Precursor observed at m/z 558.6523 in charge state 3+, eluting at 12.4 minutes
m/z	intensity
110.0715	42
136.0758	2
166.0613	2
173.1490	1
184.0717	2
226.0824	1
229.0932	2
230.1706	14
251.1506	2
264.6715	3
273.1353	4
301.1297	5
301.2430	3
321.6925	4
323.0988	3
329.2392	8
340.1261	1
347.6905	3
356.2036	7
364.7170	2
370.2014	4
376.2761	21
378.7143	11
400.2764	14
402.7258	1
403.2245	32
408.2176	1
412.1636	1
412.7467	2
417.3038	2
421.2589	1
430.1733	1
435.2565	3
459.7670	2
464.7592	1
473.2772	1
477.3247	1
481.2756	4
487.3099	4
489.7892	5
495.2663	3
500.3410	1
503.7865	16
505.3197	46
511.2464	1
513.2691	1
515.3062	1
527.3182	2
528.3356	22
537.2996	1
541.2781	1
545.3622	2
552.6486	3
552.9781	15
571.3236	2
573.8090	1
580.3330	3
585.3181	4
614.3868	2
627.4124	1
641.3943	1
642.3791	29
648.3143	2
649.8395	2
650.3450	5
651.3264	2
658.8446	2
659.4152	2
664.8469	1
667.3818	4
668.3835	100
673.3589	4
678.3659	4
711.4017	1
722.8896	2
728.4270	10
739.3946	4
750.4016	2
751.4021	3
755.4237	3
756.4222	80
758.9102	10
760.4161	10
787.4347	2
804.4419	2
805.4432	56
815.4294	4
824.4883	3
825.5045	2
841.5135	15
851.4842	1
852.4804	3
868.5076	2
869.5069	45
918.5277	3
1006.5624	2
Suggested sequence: (tmt)-VAQNNIHYEK(tmt) (99%)
PTMs: a TMT 6/10/11-plex tag on the N-terminus and a TMT 6/10/11-plex tag on K10
Formula: C69[13C]8H122N18[15N]2O21
Theoretical neutral mass: 1672.9302 Da
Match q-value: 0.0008
From protein: BRO1 domain-containing protein (CHLRE_01g004350v5, A0A2K3E4X9)
Residues: 109-118
Observed mass: 1672.935 Da
Order taken from the database: none
Fragment ions:
110.0715 → Imm-H
136.0758 → Imm-Y
229.0932 → internal NN
230.1706 → intact tag
251.1506 → internal IH
273.1353 → internal HY-CO
301.1297 → internal HY
301.2430 → a1
329.2392 → b1
376.2761 → y1
400.2764 → b2
403.2245 → y4^2
412.1636 → internal HYE-H2O
430.1733 → internal HYE
459.7670 → y5^2
487.3099 → y2-H2O
500.3410 → a3
503.7865 → b7^2
505.3197 → y2
528.3356 → b3
552.6486 → p-H2O^3
552.9781 → p-NH3^3
573.8090 → y7^2
585.3181 → b8^2
614.3868 → a4
642.3791 → b4
649.8395 → b9^2
664.8469 → y9-NH3^2
668.3835 → y3
673.3589 → y9^2
728.4270 → a5
739.3946 → b5-NH3
756.4222 → b5
787.4347 → y4-H2O
805.4432 → y4
841.5135 → a6
852.4804 → b6-NH3
869.5069 → b6
918.5277 → y5
1006.5624 → b7

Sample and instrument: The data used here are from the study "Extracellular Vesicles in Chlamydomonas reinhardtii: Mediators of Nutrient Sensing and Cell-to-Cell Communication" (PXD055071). Sample: Chlamydomonas reinhardtii. Sample details: material: extracellular vesicles from culture medium. Protease used: trypsin. Note that the data were acquired on Orbitrap Fusion with HCD fragmentation.